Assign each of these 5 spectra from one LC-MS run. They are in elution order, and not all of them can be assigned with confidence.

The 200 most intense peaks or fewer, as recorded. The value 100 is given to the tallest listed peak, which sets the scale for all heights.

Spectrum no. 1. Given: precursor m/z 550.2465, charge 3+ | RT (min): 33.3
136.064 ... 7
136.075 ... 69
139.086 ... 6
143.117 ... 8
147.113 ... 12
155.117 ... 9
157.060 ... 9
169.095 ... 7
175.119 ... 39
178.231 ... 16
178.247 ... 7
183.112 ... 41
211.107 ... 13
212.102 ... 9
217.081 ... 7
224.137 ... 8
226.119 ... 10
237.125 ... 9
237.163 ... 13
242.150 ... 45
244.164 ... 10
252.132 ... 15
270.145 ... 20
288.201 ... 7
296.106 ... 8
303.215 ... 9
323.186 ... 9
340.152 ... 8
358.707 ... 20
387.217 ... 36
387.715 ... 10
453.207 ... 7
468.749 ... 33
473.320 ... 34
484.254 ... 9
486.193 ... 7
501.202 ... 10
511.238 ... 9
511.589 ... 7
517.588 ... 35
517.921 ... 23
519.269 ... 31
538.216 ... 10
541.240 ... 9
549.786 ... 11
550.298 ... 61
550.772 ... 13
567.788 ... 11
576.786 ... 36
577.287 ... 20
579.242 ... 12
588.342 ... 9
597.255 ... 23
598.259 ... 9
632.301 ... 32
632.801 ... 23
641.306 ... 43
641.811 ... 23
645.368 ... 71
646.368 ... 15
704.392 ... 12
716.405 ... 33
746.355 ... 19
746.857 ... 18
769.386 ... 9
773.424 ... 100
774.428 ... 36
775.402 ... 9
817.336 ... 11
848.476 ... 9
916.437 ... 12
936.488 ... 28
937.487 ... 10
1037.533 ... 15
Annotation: y1+ +R = 175.119 | y2+ +K = 303.215 | y4+ +GL = 473.320 | y4++ = 237.163 | y5+ +D = 588.342 | y6+ +G = 645.368 | y6++ = 323.186 | y7+ +A = 716.405 | y7++ = 358.707 | y8+ +G = 773.424 | y8++ = 387.217 | y9+ +Y = 936.488 | y9++ = 468.749 | y10+ +T = 1037.533 | y10++ = 519.269 | y11++ +D = 576.786 | y12++ +E = 641.306 | y12-H2O++ = 632.301 | b2-H3PO4+ = 157.060 | b3-H3PO4+ = 270.145 | precursor-H3PO4+++ = 517.588 | DT internal = 217.081 | imm(Y) = 136.075 | y8++ isotope = 387.715 | precursor-H3PO4+++ isotope = 517.921 | y11++ isotope = 577.287 | y12-H2O++ isotope = 632.801 | y12++ isotope = 641.811 | y6+ isotope = 646.368 | y8+ isotope = 774.428 | y9+ isotope = 937.487
Matches:
#1 SS[Phospho]LEDTYGAGDGLKR (prob. 50%)
#2 S[Phospho]SLEDTYGAGDGLKR (prob. 50%)
Positional isomers that this scan does not fully resolve.

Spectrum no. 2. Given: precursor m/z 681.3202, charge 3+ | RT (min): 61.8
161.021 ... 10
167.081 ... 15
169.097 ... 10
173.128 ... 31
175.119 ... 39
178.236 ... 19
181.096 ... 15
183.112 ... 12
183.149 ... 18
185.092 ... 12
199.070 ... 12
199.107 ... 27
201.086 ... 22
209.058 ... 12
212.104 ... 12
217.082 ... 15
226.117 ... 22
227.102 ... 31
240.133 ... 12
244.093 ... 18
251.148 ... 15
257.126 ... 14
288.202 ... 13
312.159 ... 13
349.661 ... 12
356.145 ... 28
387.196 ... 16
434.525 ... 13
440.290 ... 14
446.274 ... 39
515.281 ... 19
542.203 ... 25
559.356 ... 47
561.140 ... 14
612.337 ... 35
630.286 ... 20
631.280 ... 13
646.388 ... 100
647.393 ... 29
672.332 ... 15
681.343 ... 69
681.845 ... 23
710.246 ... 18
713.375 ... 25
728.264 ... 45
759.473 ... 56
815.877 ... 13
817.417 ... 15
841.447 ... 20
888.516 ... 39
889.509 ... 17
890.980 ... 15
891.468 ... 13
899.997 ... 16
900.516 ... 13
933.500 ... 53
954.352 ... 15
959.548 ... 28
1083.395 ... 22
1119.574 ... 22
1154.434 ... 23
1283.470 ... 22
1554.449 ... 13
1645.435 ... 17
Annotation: y1+ +R = 175.119 | y4+ +SLA = 446.274 | y5+ +L = 559.356 | y6+ +S = 646.388 | y7+ +L = 759.473 | y8+ +E = 888.516 | y9+ +A = 959.548 | b6+ = 728.264 | b8+ +PE = 954.352 | b9+ +E = 1083.395 | b9++ = 542.203 | b10+ +A = 1154.434 | b11+ +E = 1283.470 | b6-H3PO4+ = 630.286 | b6-H2O+ = 710.246 | SE-H2O internal = 199.070 | EP-CO internal = 199.107 | EA internal = 201.086 | SE internal = 217.082 | EP internal = 227.102 | EPE internal = 356.145 | y6+ isotope = 647.393
Matches:
#1 SRS[Phospho]TSEPEEAELSLSLAR (prob. 45%)
#2 SRST[Phospho]SEPEEAELSLSLAR (prob. 25%)
#3 S[Phospho]RSTSEPEEAELSLSLAR (prob. 15%)
#4 SRSTS[Phospho]EPEEAELSLSLAR (prob. 10%)
Positional isomers that this scan does not fully resolve.

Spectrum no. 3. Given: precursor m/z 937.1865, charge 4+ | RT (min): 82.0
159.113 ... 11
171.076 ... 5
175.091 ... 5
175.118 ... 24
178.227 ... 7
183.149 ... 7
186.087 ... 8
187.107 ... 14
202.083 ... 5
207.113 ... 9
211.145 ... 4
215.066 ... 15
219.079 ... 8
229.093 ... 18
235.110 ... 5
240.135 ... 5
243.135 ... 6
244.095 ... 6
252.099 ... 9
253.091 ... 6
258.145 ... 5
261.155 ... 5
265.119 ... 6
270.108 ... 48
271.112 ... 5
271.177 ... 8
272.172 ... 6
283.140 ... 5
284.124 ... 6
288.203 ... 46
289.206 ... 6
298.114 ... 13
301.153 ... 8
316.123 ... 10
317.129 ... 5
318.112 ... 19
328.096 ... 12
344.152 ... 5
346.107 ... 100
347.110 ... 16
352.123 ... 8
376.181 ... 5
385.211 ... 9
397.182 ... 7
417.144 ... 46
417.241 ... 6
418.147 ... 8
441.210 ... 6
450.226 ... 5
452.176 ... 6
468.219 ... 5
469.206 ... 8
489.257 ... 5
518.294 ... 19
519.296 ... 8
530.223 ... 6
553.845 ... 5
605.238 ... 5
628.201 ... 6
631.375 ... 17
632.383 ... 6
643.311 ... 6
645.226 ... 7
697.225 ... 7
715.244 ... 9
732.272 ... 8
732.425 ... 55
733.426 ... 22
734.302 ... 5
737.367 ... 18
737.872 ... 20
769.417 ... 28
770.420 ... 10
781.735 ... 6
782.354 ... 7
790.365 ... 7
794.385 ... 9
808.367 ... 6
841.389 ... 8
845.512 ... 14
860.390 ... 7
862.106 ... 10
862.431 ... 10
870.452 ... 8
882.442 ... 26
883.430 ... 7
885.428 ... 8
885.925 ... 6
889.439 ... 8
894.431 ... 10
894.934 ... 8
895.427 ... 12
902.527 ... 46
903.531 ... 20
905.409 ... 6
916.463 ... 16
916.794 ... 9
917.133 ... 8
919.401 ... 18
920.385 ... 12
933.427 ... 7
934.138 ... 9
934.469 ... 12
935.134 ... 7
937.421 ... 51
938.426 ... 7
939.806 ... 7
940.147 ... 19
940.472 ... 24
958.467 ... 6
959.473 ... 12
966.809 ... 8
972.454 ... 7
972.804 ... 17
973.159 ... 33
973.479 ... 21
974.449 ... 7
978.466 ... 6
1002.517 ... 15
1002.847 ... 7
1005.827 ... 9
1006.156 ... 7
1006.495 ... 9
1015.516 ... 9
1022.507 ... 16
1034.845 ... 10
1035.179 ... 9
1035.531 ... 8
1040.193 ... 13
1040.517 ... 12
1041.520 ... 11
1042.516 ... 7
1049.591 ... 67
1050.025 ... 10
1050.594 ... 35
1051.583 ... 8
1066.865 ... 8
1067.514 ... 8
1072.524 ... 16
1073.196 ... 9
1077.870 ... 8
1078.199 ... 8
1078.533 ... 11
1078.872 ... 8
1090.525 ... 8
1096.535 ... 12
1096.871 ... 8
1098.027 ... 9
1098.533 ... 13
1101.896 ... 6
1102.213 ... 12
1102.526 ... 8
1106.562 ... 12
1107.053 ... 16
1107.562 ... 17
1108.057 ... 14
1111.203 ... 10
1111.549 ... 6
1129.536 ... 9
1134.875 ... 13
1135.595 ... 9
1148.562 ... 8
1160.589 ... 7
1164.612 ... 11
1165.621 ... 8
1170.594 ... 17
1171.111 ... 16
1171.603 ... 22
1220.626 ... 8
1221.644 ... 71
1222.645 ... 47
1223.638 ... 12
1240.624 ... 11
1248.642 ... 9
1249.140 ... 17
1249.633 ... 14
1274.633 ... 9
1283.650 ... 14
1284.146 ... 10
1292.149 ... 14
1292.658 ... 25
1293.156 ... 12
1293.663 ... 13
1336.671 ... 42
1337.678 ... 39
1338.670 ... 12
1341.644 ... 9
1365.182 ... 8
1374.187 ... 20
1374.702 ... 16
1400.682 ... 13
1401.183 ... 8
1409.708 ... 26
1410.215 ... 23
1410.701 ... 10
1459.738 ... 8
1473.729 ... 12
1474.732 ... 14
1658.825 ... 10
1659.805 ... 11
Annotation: y1+ +R = 175.118 | y2+ +L = 288.203 | y3+ +E = 417.241 | y4+ +T = 518.294 | y5+ +L = 631.375 | y6+ +T = 732.425 | y7+ +I = 845.512 | y8+ +G = 902.527 | y9+ +F = 1049.591 | y10+ +D = 1164.612 | y11+ +G = 1221.644 | y12+ +D = 1336.671 | y13+ +H = 1473.729 | y13++ = 737.367 | y14++ +N = 794.385 | y15+ +A = 1658.825 | y16++ +E = 894.431 | y17++ +K = 958.467 | y26+++ = 972.454 | y29+++ +NSV = 1072.524 | b2+ +[Acetyl]-GD = 215.066 | b3+ +M = 346.107 | b4+ +A = 417.144 | b6+ +NN = 645.226 | b7+ +S = 732.272 | y2-NH3+ = 271.177 | y16-H2O++ = 885.428 | y20-H3PO4++ = 1106.562 | y21-H3PO4++ = 1170.594 | y23-H3PO4++ = 1248.642 | y24-H3PO4++ = 1292.149 | b3-H2O+ = 328.096 | b6-NH3+ = 628.201 | b7-NH3+ = 715.244 | a3+ = 318.112 | SV-CO internal = 159.113 | AN internal = 186.087 | SV internal = 187.107 | NS internal = 202.083 | NN internal = 229.093 | KE-H2O internal = 240.135 | EL internal = 243.135 | HD internal = 253.091 | KE internal = 258.145 | NSV-H2O internal = 283.140 | NNS-H2O internal = 298.114 | NSV internal = 301.153 | NNS internal = 316.123 | MAN internal = 317.129 | y2+ isotope = 289.206 | b3+ isotope = 347.110 | b4+ isotope = 418.147 | y4+ isotope = 519.296 | y5+ isotope = 632.383 | y6+ isotope = 733.426 | y13++ isotope = 737.872 | y16-H2O++ isotope = 885.925 | y16++ isotope = 894.934 | y8+ isotope = 903.531 | y9+ isotope = 1050.594 | y10+ isotope = 1165.621 | y11+ isotope = 1222.645 | y11+ 2nd isotope = 1223.638 | y23-H3PO4++ isotope = 1249.140 | y23-H3PO4++ 2nd isotope = 1249.633 | y24-H3PO4++ isotope = 1292.658 | y24-H3PO4++ 2nd isotope = 1293.156 | y24-H3PO4++ 3rd isotope = 1293.663 | y12+ isotope = 1337.678 | y13+ isotope = 1474.732
Matches:
#1 [Acetyl]-GDMANNSVAYSGVKNS[Phospho]LKEANHDGDFGITLTELR (prob. 95%)
Mods: acetylation on the N-terminus and phosphorylation on S16 | Chemical formula: C155H246N45O59PS | Monoisotopic mass: 3744.7091 Da | Matched intensity: 48%

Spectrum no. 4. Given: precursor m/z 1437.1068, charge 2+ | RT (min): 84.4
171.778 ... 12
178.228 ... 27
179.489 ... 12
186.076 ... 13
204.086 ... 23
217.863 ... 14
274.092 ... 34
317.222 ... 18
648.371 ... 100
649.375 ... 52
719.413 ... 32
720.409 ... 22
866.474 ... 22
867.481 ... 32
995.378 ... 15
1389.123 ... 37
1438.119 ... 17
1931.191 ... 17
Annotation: y3+ +GLK = 317.222 | y6+ +PSF = 648.371 | y7+ +A = 719.413 | y8+ +F = 866.474 | b9+ = 995.378 | y6+ isotope = 649.375
Matches:
#1 SEDDSAKFDS[Phospho]NEEDTASVFAPSFGLK (prob. 25%)
#2 SEDDSAKFDSNEEDTAS[Phospho]VFAPSFGLK (prob. 15%)
#3 SEDDSAKFDSNEEDT[Phospho]ASVFAPSFGLK (prob. 10%)
Positional isomers that this scan does not fully resolve.

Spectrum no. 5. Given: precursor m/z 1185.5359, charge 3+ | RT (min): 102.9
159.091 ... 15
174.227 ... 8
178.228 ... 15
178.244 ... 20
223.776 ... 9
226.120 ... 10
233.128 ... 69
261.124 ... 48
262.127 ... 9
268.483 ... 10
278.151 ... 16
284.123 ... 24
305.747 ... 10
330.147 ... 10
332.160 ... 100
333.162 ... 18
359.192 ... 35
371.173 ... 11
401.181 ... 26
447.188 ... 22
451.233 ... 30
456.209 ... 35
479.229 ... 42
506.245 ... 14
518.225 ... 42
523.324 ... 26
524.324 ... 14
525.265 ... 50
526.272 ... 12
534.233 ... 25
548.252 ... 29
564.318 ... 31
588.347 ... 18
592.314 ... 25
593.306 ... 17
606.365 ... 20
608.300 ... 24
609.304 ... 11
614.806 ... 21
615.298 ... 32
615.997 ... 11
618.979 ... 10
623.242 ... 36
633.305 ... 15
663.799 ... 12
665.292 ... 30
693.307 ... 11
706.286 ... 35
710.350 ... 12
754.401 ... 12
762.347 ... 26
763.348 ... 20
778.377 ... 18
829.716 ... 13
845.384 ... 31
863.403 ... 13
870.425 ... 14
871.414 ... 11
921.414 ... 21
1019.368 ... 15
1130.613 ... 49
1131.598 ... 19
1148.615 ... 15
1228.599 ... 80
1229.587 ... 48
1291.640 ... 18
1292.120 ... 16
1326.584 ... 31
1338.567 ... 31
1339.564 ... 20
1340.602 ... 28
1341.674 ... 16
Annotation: y3+ +PKD = 359.192 | y5+ +PS[Phospho] = 623.242 | y8+ +SKT[Phospho] = 1019.368 | y11+ +PPL = 1326.584 | y11++ = 663.799 | y22++ = 1340.602 | b3+ +DAP = 284.123 | b4+ +Y = 447.188 | b5+ +A = 518.225 | b6+ +F = 665.292 | b7+ +L = 778.377 | y5-H3PO4+ = 525.265 | y6-H3PO4+ = 706.286 | y8-H3PO4+ = 921.414 | y11-H3PO4+ = 1228.599 | y11-H3PO4++ = 614.806 | y12-H3PO4+ = 1341.674 | APY internal = 332.160 | PSW internal = 371.173 | PYAF internal = 479.229 | PPLSK internal = 523.324 | PSWY internal = 534.233 | PYAFL internal = 592.314 | PSWYV internal = 633.305 | PSWYVE internal = 762.347 | imm(W) = 159.091 | APY internal isotope = 333.162 | PPLSK internal isotope = 524.324 | y5-H3PO4+ isotope = 526.272 | PSWYVE internal isotope = 763.348
Matches:
#1 DAPYAFLPSWYVETMTQDLPPLSKT[Phospho]PS[Phospho]PKD (prob. 65%)
#2 DAPYAFLPSWYVETMTQDLPPLS[Phospho]KTPS[Phospho]PKD (prob. 25%)
Positional isomers that this scan does not fully resolve.

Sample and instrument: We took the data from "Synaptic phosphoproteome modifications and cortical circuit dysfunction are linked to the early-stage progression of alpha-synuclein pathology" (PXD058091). Taxonomy: Mus musculus. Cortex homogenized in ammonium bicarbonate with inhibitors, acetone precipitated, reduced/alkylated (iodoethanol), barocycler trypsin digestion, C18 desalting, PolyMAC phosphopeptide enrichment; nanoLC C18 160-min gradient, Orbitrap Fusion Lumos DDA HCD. Sample details: strain: C57; material: sensorimotor cortex homogenate; treatment: alpha-synuclein preformed fibrils; time: 3 months post-injection; extract: phosphopeptide enrichment (PolyMAC). Protease used: trypsin. Spectra were acquired by HCD fragmentation; the instrument was Orbitrap Fusion Lumos.